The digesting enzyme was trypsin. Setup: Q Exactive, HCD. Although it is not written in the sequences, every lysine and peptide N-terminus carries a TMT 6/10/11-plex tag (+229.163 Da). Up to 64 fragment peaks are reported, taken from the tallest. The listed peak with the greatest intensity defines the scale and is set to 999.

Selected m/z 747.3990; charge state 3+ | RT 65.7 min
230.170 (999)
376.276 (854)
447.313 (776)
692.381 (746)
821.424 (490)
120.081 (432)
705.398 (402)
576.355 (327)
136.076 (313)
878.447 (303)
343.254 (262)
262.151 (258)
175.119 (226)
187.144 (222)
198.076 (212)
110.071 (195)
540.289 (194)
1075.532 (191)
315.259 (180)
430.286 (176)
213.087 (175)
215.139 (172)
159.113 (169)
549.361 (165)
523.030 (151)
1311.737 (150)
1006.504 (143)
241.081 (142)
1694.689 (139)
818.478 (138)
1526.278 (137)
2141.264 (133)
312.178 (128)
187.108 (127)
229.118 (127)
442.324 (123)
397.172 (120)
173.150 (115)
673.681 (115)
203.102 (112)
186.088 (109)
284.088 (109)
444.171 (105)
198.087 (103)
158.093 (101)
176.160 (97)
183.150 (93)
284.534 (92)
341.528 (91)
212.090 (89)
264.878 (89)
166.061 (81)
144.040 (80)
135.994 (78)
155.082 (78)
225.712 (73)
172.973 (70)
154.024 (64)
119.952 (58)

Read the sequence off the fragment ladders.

With a charge of 3+, the precursor at m/z 747.3990 amounts to 2239.175 Da as a neutral molecule.

In the y series, reading runs from the C-terminus and begins at water plus a proton (19.018):
y1 376.276: +357.258 = K(+229.16)
y2 447.313: +71.037 = A
y3 576.355: +129.042 = E
y4 705.398: +129.043 = E
y5 818.478: +113.080 = L/I
Between the last y ion and the whole peptide (MH+): 1421.70 = an unread stretch

The b-ion series, read from the N-terminus, with a start of 1.007 (one proton):
b1 343.254: +342.247 = L/I with the terminal +229.16
b2 430.286: +87.032 = S
b4 692.381: +262.095 = a gap that fits D + F, or M + M (order open)
b5 821.424: +129.043 = E
b6 878.447: +57.023 = G
b7 1006.504: +128.057 = Q

From b 1006.504, y 818.478 and the neutral mass: 416.21 = an unread stretch

Putting the steps together: LS[gap 262.095]EGQ[gap 416.21]LEEAK. This is not a full sequence. Read L as L or I.

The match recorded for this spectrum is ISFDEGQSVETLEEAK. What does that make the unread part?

- FD: calculated 262.095, observed 262.095
- SVET: calculated 416.191, observed 416.21
Total: 2239.163 Da calculated, 2239.175 Da from the precursor.

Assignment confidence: confident
Interpreted peaks:
mz,ion
120.081,Imm-F
158.093,int. GQ-CO
159.113,int. SV-CO
186.088,int. GQ
187.108,int. SV
187.144,int. TL-CO
215.139,int. TL
229.118,int. VE
230.170,intact tag
315.259,a1
343.254,b1
376.276,y1
430.286,b2
447.313,y2
549.361,a3
576.355,y3
692.381,b4
705.398,y4
818.478,y5
821.424,b5
878.447,b6
1006.504,b7
1075.532,b8-H2O